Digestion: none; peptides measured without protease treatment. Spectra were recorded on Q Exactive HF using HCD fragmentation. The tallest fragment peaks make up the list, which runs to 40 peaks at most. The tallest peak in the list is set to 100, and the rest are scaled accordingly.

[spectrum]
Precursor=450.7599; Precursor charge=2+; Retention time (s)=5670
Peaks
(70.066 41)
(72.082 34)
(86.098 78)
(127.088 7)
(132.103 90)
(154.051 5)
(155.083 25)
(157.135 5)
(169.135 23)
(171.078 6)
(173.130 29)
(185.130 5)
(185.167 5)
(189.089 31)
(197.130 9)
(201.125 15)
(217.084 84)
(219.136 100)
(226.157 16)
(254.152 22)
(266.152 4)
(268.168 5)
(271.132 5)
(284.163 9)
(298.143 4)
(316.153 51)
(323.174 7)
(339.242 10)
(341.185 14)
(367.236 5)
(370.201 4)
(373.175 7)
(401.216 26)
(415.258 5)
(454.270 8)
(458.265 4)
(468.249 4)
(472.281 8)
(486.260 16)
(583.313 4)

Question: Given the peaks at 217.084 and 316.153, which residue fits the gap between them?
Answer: Delta = 99.069; match: valine (V) (residue mass 99.068).

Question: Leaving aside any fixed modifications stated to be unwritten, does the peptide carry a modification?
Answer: No modifications to list.

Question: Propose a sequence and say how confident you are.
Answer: SEVIGPVSL - 99%

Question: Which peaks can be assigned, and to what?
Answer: imm P = 70.066; imm V = 72.082; imm L/I = 86.098; int. GP-28 = 127.088; y_1 = 132.103; int. GP = 155.083; int. PV-28 = 169.135; a_2 = 189.089; int. PV = 197.130; y_2-18 = 201.125; b_2 = 217.084; y_2 = 219.136; int. GPV = 254.152; int. PVS-18 = 266.152; int. IGP = 268.168; int. PVS = 284.163; b_3-18 = 298.143; b_3 = 316.153; int. GPVS = 341.185; int. VIGP = 367.236; y_4 = 415.258; y_5-18 = 454.270; a_5 = 458.265; b_5-18 = 468.249; y_5 = 472.281; b_5 = 486.260; b_6 = 583.313

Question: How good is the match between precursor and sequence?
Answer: By calculation the m/z is 450.7555, which means an error of +9.8 ppm.

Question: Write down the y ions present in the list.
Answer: y1, y2, y4 and y5.

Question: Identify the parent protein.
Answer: DNA excision repair protein ERCC-5 (ERCC5, P28715), residues 575 to 583.

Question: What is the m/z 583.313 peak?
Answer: m/z 583.313 is assigned as b_6, that is, the first 6 residues (SEVIGP), charge 1+.